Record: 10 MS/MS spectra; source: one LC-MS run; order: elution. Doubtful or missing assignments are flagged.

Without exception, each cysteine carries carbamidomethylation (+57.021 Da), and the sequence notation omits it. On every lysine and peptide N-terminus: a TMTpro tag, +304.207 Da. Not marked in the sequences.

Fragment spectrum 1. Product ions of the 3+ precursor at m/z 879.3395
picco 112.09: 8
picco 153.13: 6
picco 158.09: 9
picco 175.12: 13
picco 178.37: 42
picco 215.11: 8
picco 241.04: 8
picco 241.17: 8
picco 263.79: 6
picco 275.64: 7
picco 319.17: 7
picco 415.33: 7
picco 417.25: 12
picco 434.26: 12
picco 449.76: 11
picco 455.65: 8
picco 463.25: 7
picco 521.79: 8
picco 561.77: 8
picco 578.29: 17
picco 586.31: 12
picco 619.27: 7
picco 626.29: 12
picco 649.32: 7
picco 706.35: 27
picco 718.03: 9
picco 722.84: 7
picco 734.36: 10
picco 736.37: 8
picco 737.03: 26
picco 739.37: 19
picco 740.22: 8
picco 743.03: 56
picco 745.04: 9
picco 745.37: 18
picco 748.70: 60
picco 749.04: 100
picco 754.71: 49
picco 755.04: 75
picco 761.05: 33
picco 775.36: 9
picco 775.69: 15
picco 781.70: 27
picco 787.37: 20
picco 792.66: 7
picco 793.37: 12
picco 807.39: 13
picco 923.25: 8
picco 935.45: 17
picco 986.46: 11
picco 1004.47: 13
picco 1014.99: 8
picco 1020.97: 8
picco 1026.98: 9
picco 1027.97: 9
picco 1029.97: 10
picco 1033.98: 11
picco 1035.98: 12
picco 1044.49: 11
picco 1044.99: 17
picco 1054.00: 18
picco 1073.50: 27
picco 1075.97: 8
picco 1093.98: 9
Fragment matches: 112.09 R-NH3 immonium; 158.09 y(1)-NH3; 175.12 y(1); 215.11 y(2)-NH3; 319.17 y(3); 417.25 b(4) 2+; 434.26 b(1); 578.29 y(6); 649.32 y(7); 706.35 y(8); 807.39 y(9); 935.45 y(10); 1004.47 y(11)-H3PO4
Proposed peptide: ERSRT(ph)GS(ph)ES(ph)S(ph)QTGASATSGR [likely, 70%] or ERS(ph)RTGS(ph)ES(ph)S(ph)QTGASATSGR [unlikely, 10%] or ERS(ph)RT(ph)GSES(ph)S(ph)QTGASATSGR [unlikely, 5%] or other [unlikely, 15%]
The doubt is over which residue is modified.
Precursor neutral mass: 2634.997 Da

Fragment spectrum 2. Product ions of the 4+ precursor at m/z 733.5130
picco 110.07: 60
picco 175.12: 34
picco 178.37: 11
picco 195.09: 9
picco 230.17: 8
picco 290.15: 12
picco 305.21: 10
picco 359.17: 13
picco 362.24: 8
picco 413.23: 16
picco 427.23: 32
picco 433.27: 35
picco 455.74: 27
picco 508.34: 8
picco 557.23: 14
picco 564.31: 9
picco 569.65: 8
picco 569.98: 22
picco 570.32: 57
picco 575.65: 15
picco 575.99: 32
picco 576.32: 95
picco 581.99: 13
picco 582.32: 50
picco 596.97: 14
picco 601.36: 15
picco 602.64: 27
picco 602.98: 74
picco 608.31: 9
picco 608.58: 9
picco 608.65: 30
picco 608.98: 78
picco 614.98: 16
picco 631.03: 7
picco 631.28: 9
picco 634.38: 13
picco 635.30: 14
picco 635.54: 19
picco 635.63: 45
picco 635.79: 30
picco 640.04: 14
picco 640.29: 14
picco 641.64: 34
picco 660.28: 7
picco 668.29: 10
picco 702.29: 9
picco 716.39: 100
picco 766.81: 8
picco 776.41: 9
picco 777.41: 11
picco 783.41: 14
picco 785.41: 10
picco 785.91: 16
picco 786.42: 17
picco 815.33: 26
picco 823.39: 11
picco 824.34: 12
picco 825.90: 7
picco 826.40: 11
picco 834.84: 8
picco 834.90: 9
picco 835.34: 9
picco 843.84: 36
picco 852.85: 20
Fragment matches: 110.07 H immonium; 175.12 y(1); 290.15 y(2); 305.21 tag ion; 359.17 y(3)-H3PO4; 362.24 b(1); 427.23 b(6) 2+; 433.27 b(2); 455.74 b(7) 2+; 601.36 b(4); 716.39 b(5)
Proposed peptide: GAPADHGPEGS(ph)GGERHS(ph)DT(ph)DS(ph)DR [likely, 65%] or other [unlikely, 35%]
Precursor neutral mass: 2930.023 Da

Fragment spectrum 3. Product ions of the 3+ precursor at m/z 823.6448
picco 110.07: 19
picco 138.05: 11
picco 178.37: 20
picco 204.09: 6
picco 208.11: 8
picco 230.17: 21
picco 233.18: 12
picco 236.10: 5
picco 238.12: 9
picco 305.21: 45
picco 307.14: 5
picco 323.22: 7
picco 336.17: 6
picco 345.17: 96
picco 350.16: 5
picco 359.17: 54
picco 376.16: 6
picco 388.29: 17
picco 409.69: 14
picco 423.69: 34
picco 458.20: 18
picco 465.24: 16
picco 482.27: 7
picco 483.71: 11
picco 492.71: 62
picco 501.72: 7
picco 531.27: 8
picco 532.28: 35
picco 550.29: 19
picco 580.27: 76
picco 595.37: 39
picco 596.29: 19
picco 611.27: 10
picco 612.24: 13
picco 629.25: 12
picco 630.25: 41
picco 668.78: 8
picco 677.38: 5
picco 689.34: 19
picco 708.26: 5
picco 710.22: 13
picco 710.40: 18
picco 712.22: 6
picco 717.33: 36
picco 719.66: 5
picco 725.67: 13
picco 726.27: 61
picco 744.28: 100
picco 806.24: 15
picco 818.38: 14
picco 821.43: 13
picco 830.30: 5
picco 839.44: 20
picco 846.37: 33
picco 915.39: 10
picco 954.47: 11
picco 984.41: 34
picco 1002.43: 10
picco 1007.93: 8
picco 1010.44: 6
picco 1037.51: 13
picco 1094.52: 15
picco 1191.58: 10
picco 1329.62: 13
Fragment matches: 110.07 H immonium; 305.21 tag ion; 350.16 b(3)-H2O 2+; 359.17 b(3) 2+; 423.69 b(4) 2+; 458.20 b(5)-H3PO4 2+; 465.24 b(1); 580.27 b(2); 595.37 y(3); 596.29 y(9)-H3PO4 2+; 677.38 internal EDK; 689.34 a(3); 710.40 y(4); 717.33 b(3); 818.38 a(4); 821.43 y(5)-H2O; 839.44 y(5); 846.37 b(4); 915.39 b(5)-H3PO4; 954.47 y(6); 1037.51 y(7)-H3PO4; 1094.52 y(8)-H3PO4; 1191.58 y(9)-H3PO4
Proposed peptide: CDHES(ph)S(ph)PGT(ph)DEDKSG [confident, 99%]
Modified residues: phosphorylation on S5, phosphorylation on S6 and phosphorylation on T9; Error: -0.5 ppm; Cleavages seen: 8 of 14; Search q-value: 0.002; Precursor neutral mass: 2467.913 Da

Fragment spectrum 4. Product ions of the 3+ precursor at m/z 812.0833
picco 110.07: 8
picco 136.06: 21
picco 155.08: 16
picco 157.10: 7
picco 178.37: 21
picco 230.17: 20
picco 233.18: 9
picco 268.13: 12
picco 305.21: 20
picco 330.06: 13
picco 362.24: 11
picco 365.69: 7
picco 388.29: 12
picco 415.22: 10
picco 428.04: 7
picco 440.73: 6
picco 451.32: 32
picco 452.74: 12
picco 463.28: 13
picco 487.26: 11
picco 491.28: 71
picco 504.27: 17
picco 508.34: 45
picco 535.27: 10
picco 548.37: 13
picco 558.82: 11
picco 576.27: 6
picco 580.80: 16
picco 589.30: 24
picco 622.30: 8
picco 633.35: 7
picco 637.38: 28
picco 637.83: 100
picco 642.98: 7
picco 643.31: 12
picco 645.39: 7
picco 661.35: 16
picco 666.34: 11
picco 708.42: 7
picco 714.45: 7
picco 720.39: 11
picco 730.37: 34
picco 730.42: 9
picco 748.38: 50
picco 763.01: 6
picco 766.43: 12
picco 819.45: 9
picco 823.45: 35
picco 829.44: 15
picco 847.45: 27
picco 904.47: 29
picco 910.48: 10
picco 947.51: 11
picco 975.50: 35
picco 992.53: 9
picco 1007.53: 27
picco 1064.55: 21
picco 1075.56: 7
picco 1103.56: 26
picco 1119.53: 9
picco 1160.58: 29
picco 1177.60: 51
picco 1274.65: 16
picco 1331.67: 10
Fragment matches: 155.08 internal GP; 157.10 internal VG; 268.13 internal GPP(ox); 305.21 tag ion; 362.24 b(1); 451.32 y(1); 463.28 a(2); 491.28 b(2); 504.27 y(7) 2+; 508.34 y(2); 589.30 y(9) 2+; 633.35 a(4); 637.38 y(3); 637.83 y(10) 2+; 661.35 b(4); 666.34 y(11) 2+; 720.39 a(5); 730.37 y(12) 2+; 748.38 b(5); 766.43 y(4); 819.45 a(6); 823.45 y(5); 829.44 b(6)-H2O; 847.45 b(6); 904.47 b(7); 910.48 y(6); 947.51 a(8); 975.50 b(8); 1007.53 y(7); 1064.55 y(8); 1075.56 a(9); 1103.56 b(9); 1160.58 b(10); 1177.60 y(9); 1274.65 y(10); 1331.67 y(11)
Proposed peptide: GEP(ox)GSVGAQGPP(ox)GPSGEEGK [likely, 75%] or other [unlikely, 25%]
Precursor neutral mass: 2433.228 Da

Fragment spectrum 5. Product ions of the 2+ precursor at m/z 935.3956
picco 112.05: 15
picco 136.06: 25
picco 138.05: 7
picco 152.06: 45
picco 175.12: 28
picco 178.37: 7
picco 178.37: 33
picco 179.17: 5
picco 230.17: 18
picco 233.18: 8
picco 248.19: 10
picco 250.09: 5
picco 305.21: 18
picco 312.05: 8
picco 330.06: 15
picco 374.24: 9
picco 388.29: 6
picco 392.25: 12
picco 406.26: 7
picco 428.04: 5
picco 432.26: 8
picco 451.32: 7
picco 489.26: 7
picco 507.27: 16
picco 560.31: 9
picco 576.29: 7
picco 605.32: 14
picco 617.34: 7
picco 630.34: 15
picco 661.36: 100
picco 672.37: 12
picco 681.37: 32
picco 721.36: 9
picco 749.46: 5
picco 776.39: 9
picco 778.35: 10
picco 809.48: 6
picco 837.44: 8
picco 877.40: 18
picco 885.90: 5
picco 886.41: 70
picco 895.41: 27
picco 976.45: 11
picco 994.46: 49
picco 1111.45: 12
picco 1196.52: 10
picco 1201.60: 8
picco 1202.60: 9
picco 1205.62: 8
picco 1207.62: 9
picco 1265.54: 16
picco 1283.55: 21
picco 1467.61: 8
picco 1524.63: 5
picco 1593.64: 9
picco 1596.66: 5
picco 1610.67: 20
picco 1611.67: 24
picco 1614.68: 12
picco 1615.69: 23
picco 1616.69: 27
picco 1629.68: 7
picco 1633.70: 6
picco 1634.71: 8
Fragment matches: 175.12 y(1); 305.21 tag ion; 392.25 b(1); 432.26 y(4); 489.26 b(2)-H2O; 507.27 b(2); 560.31 y(6); 576.29 b(3)-H3PO4; 661.36 y(7); 776.39 y(8); 778.35 b(5)-H3PO4; 886.41 prec-H3PO4 2+; 976.45 y(10)-H2O; 994.46 y(10); 1111.45 b(8)-H3PO4; 1196.52 y(12); 1265.54 y(13)-H3PO4
Proposed peptide: SDS(ph)SDSMDTGAGSIR [probable, 95%]
Modified residues: phosphorylation on S3; Error: -0.9 ppm; Cleavages seen: 9 of 14; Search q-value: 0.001; Precursor neutral mass: 1868.777 Da

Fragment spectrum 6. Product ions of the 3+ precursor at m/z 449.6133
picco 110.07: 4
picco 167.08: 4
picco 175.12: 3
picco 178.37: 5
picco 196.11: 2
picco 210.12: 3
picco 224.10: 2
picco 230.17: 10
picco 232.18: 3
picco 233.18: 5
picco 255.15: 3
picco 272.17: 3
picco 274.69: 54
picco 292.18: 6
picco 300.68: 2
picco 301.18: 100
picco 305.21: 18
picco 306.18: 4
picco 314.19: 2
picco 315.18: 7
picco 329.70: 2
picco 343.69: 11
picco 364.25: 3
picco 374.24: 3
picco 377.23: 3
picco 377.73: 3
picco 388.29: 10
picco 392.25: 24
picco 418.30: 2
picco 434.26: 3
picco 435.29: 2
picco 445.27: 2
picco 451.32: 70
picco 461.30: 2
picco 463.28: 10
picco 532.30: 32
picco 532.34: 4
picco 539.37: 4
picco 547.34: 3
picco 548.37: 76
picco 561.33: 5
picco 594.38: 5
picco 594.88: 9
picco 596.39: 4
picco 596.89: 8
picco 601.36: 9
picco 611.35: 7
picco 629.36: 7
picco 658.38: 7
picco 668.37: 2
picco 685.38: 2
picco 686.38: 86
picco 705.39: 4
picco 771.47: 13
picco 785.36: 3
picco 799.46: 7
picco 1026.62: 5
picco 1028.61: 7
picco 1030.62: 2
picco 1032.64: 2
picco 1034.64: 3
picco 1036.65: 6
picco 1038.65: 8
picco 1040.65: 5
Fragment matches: 167.08 internal S(-h2o)P; 224.10 internal S(-h2o)PG; 274.69 y(2) 2+; 305.21 tag ion; 364.25 a(1); 392.25 b(1); 435.29 a(2); 445.27 b(2)-H2O; 451.32 y(1); 463.28 b(2); 532.30 b(3); 548.37 y(2); 601.36 a(4); 611.35 b(4)-H2O; 629.36 b(4); 658.38 a(5); 668.37 b(5)-H2O; 686.38 b(5); 771.47 a(6); 799.46 b(6)
Proposed peptide: SAS(-h2o)PGLPK [probable, 90%]
Modified residues: dehydration on S3; Error: -2.5 ppm; Cleavages seen: 7 of 7; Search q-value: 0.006; Precursor neutral mass: 1345.818 Da

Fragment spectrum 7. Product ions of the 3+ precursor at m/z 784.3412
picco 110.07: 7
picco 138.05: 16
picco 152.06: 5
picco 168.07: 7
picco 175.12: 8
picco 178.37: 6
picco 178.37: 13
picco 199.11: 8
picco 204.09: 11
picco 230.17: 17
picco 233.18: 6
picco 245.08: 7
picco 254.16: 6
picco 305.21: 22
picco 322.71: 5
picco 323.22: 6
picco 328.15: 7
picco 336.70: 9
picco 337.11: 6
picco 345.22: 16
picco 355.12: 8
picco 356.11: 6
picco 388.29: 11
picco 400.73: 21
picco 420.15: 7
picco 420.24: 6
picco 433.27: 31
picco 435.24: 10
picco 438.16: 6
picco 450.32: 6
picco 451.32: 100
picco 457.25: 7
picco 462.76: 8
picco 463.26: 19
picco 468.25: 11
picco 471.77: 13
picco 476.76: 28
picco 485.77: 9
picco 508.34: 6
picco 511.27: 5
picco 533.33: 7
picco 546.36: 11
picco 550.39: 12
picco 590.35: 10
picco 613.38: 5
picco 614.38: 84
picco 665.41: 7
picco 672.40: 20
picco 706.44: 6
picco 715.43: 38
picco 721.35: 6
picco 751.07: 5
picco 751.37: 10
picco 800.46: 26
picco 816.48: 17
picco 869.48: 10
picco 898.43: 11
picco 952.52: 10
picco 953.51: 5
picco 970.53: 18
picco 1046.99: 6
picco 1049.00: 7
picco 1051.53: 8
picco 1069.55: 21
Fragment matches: 305.21 tag ion; 433.27 b(1); 451.32 y(1); 457.25 y(5)-H2O 2+; 546.36 b(2); 614.38 y(2); 672.40 b(4)-H3PO4; 715.43 y(3); 800.46 b(5)-H3PO4; 816.48 y(4); 898.43 b(5)
Proposed peptide: QLS(ph)GQS(ph)TS(ph)SDTTYK [unlikely, 20%] or QLS(ph)GQSTS(ph)S(ph)DTTYK [unlikely, 20%] or QLS(ph)GQS(ph)TSS(ph)DTTYK [unlikely, 20%] or QLS(ph)GQS(ph)T(ph)SSDTTYK [unlikely, 15%] or other [unlikely, 25%]
The doubt is over which residue is modified.
Precursor neutral mass: 2350.002 Da

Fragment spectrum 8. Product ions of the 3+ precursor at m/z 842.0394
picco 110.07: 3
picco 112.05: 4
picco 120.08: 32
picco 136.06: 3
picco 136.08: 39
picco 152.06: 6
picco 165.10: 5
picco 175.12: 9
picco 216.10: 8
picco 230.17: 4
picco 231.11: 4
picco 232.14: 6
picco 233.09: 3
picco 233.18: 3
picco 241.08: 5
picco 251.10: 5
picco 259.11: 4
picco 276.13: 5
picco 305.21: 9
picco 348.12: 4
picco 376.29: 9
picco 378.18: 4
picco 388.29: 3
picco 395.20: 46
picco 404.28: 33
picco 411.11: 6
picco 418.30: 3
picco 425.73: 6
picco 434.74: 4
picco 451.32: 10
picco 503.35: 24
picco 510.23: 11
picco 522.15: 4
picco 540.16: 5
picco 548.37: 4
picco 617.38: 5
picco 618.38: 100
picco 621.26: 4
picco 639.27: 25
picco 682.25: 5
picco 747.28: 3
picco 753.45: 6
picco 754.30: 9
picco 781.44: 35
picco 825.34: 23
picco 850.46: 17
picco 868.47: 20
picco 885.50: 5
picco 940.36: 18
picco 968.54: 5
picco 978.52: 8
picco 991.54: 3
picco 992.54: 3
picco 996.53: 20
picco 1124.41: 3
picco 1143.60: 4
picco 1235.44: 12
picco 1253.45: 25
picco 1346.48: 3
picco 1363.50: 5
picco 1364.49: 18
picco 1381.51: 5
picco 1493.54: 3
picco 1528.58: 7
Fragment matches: 120.08 F immonium; 136.08 Y immonium; 175.12 y(1); 216.10 internal SQ; 232.14 y(2); 233.09 internal YS-H2O; 251.10 internal YS; 276.13 internal QF; 305.21 tag ion; 376.29 a(1); 378.18 y(3)-NH3; 395.20 y(3); 404.28 b(1); 503.35 b(2); 510.23 y(4); 618.38 b(3); 621.26 y(5)-H2O; 639.27 y(5); 682.25 y(12)-H2O 2+; 753.45 a(4); 754.30 y(6); 781.44 b(4); 825.34 y(7); 850.46 b(5)-H2O; 868.47 b(5); 940.36 y(8); 968.54 a(6); 978.52 b(6)-H2O; 996.53 b(6); 1124.41 y(10); 1143.60 b(7); 1235.44 y(11)-H2O; 1253.45 y(11); 1363.50 y(12)-H2O; 1364.49 y(12)-NH3; 1381.51 y(12); 1528.58 y(13)
Proposed peptide: VVDYSQFQES(-h2o)DDADEDYGR [likely, 75%] or VVDYSQFQESD(-h2o)DADEDYGR [unlikely, 10%] or other [unlikely, 15%]
The doubt is over which residue is modified.
Precursor neutral mass: 2523.096 Da

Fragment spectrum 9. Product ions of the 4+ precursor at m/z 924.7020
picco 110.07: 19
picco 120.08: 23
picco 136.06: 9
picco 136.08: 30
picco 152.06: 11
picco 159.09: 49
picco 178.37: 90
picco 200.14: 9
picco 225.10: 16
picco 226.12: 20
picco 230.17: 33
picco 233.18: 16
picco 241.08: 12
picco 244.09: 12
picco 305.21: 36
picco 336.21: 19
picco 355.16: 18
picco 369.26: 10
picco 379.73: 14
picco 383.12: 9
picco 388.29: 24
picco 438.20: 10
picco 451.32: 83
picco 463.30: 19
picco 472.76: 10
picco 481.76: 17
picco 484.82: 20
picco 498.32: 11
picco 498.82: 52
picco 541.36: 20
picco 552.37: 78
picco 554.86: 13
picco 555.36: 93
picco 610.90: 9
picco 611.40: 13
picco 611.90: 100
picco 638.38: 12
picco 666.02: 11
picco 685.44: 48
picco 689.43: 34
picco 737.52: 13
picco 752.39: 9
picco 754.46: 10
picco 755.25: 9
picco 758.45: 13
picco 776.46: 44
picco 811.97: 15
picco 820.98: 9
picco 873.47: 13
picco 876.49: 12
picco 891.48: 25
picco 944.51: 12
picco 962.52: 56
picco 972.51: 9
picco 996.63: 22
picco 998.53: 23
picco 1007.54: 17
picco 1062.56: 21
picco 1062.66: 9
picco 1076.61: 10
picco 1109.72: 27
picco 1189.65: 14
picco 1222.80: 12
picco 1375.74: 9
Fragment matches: 110.07 H immonium; 120.08 F immonium; 159.09 W immonium; 225.10 internal SH; 244.09 internal DQ; 305.21 tag ion; 336.21 y(3)-H2O 2+; 369.26 b(1) 2+; 379.73 y(4)-H2O 2+; 451.32 y(1); 463.30 b(3) 2+; 472.76 y(6)-H2O 2+; 481.76 y(6) 2+; 498.82 b(4) 2+; 552.37 y(2); 555.36 b(5) 2+; 611.90 b(6) 2+; 685.44 b(7) 2+; 689.43 y(3); 737.52 b(1); 752.39 y(10) 2+; 758.45 y(4)-H2O; 776.46 y(4); 873.47 y(5)-H2O; 891.48 y(5); 944.51 y(6)-H2O; 962.52 y(6); 996.63 b(4); 1109.72 b(5); 1189.65 y(8); 1222.80 b(6); 1375.74 y(9)
Proposed peptide: KTSALLFS(ph)S(ph)DEEDQWNIADSHTK at M+1 [probable, 95%]
Modified residues: phosphorylation on S8 and phosphorylation on S9; Cleavages seen: 15 of 22; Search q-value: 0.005; Precursor neutral mass: 3694.779 Da (M+1 peak)

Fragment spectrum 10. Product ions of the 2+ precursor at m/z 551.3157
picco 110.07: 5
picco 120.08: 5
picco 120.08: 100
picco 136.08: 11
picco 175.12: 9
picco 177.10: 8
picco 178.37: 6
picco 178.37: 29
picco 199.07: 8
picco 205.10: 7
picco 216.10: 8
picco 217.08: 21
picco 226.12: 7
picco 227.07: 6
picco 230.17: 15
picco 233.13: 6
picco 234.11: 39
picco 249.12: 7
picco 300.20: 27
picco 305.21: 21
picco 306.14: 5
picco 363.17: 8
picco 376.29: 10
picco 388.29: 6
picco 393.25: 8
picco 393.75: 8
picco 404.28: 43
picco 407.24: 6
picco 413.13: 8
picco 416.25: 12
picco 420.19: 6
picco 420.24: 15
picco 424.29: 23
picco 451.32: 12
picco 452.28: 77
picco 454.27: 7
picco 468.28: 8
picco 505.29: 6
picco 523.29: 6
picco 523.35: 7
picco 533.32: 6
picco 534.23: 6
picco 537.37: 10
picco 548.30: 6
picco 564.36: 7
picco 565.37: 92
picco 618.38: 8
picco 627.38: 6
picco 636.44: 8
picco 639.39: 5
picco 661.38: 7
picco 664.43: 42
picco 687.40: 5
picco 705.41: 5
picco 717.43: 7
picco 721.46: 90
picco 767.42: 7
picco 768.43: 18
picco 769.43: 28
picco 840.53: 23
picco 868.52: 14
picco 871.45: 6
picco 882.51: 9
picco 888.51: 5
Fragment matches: 120.08 F immonium; 177.10 internal GF-CO; 205.10 internal GF; 216.10 y(2)-H2O; 217.08 y(2)-NH3; 234.11 y(2); 249.12 internal FT; 305.21 tag ion; 306.14 internal GFT; 363.17 y(3)-H2O; 420.19 y(4)-H2O; 424.29 a(1); 452.28 b(1); 537.37 a(2); 565.37 b(2); 636.44 a(3); 664.43 b(3); 721.46 b(4); 840.53 a(5); 868.52 b(5)
Proposed peptide: FLVGFTN [probable, 90%]
Modified residues: only the fixed ones; Error: -2.0 ppm; Cleavages seen: 5 of 6; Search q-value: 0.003; Precursor neutral mass: 1100.617 Da

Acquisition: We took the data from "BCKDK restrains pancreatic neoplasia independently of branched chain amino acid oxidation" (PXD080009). This one is from Mus musculus. Mouse pancreas tissue from a KRAS G12D PanIN model was analysed to study the role of BCKDK and BCKDH complex loss in pancreatic neoplasia. Phosphopeptides were enriched and quantified with TMT 16-plex labelling. Digestion enzyme: trypsin. Acquisition details: instrument Orbitrap Fusion Lumos, fragmentation HCD.